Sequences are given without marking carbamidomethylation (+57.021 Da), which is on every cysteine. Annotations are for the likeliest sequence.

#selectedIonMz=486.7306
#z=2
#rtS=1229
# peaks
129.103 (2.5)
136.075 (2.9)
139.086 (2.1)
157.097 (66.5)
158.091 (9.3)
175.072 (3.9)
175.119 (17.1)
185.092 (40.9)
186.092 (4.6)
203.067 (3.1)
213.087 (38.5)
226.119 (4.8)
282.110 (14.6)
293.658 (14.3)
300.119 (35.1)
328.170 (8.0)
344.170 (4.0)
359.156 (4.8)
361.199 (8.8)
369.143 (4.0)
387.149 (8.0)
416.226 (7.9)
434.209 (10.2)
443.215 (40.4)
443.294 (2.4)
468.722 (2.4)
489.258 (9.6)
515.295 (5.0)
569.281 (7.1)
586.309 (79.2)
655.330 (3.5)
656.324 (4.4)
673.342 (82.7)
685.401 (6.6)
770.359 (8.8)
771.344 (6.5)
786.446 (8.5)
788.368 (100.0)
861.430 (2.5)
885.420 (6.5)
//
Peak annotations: 157.10 a2, 158.09 y1-NH3, 175.07 int(DS-CO), 175.12 y1, 185.09 b2, 203.07 int(DS), 213.09 int(PD), 226.12 int(PQ), 282.11 b3-H2O, 293.66 y4++, 300.12 b3, 328.17 y5-H2O++, 344.17 y2-NH3, 359.16 a4, 361.20 y2, 369.14 b4-H2O, 387.15 b4, 434.21 y7-H2O++, 443.22 y7++, 489.26 y3, 569.28 y4-NH3, 586.31 y4, 655.33 y5-H2O, 673.34 y5, 770.36 y6-H2O, 771.34 y6-NH3, 788.37 y6, 885.42 y7
Match: SPDSPQWR - 0.99
PTMs: none | Formula: C42H61N13O14 | Calculated mass: 971.4461 Da | Precursor error: +0.6 ppm | Backbone bonds with an ion: 7 of 7 | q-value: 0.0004 | Organism: Escherichia coli

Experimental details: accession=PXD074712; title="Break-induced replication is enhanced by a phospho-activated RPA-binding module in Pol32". Organisms in this study: Escherichia coli and Saccharomyces cerevisiae. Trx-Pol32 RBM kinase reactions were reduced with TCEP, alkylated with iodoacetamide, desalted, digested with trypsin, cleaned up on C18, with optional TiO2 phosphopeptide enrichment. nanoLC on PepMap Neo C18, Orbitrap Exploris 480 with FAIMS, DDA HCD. Sample conditions: material: recombinant Trx-Pol32 RBM (aa 248-264) fusion protein expressed in E. coli; treatment: in vitro kinase reaction with TAP-tagged Cdc5. Protein cleavage by trypsin. Note that the data were acquired on Orbitrap Exploris 480 with HCD fragmentation.